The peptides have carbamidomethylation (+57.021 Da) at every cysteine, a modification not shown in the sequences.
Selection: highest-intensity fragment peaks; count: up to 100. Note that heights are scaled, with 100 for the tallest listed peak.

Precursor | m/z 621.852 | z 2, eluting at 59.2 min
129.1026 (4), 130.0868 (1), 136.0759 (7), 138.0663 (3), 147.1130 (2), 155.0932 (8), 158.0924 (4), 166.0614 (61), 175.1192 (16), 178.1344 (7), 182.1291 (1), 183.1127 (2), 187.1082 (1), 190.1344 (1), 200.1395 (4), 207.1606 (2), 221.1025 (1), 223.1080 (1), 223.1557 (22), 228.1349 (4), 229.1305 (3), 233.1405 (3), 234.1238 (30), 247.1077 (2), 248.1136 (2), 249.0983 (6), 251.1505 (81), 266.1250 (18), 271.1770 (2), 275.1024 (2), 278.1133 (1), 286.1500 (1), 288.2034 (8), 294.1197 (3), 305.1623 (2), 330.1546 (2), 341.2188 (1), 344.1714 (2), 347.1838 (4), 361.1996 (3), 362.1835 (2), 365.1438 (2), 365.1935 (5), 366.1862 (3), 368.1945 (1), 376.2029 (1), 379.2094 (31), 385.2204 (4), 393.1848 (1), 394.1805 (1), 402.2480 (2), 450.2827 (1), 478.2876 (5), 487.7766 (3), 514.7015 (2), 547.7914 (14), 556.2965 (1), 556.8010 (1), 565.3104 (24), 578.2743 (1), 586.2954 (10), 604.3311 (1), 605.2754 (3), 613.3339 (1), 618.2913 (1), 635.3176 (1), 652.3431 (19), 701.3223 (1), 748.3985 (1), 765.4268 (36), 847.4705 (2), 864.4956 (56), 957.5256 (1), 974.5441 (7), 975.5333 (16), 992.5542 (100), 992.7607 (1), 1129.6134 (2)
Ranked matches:
  IHQVISYNLR (firm, 99%)
Molecular formula: C56H91N17O15
Calculated mass: 1241.6881 Da
Explained peaks: 175.12 -> y1, 288.20 -> y2, 402.25 -> y3, 565.31 -> y4, 652.34 -> y5, 765.43 -> y6, 864.50 -> y7, 992.55 -> y8, 1129.61 -> y9, 251.15 -> b2, 379.21 -> b3, 158.09 -> y1-NH3, 271.18 -> y2-NH3, 385.22 -> y3-NH3, 635.32 -> y5-NH3, 748.40 -> y6-NH3, 847.47 -> y7-NH3, 974.54 -> y8-H2O, 975.53 -> y8-NH3, 487.78 -> y8-H2O^2+, 556.80 -> y9-NH3^2+, 233.14 -> b2-H2O, 361.20 -> b3-H2O, 362.18 -> b3-NH3, 223.16 -> a2, 613.33 -> prec-NH3^2+, 200.14 -> int(QV-CO), 228.13 -> int(QV), 266.13 -> int(HQ), 278.11 -> int(YN), 341.22 -> int(QVI), 365.14 -> int(SYN), 365.19 -> int(HQV), 136.08 -> Imm-Y

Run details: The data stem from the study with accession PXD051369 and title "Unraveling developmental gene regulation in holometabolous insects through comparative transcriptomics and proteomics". The sample was taken from Bombyx mori. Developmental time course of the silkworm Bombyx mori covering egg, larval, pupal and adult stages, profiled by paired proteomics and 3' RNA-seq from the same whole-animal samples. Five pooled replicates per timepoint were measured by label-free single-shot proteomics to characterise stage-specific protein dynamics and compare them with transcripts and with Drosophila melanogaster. The sample: material: whole animal; time: egg, freshly laid (white); stage: egg. Enzyme: trypsin. Spectra were recorded on Orbitrap Exploris 480 using HCD fragmentation.